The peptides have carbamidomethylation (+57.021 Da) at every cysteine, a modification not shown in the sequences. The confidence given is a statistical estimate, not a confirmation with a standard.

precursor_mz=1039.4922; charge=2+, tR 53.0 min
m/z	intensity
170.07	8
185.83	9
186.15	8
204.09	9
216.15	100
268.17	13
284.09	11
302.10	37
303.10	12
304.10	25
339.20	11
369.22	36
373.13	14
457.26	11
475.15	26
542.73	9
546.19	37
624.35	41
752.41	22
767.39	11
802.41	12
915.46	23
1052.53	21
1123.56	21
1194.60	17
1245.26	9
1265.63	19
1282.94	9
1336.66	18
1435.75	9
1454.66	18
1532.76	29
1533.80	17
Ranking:
1. (ac)-MEGDAPVAAAAHYQPASPPR (prob. 0.99)
Modified residues: acetylation on the N-terminus; Chemical formula: C90H136N26O29S; Monoisotopic mass: 2076.9687 Da; Share of listed intensity explained: 62%; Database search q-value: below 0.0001; Protein: Protein N-terminal glutamine amidohydrolase (NTAQ1, Q3T0D3)
Fragment matches: 268.17 internal-APV | 284.09 internal-EGD-H2O | 302.10 internal-EGD | 303.10 b2 | 339.20 internal-APVA | 369.22 y3 | 373.13 internal-EGDA | 475.15 b4 | 546.19 b5 | 624.35 y6 | 752.41 y7 | 802.41 y16²⁺ | 915.46 y8 | 1052.53 y9 | 1123.56 y10 | 1194.60 y11 | 1265.63 y12 | 1336.66 y13 | 1435.75 y14 | 1454.66 b14

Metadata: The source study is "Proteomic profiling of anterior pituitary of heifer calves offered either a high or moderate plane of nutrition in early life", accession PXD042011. Species sampled: Bos taurus. Recorded for this sample: material: anterior pituitary; treatment: high plane of nutrition; time: 21 weeks of age. The digesting enzyme was trypsin. Acquisition: HCD on Q Exactive HF.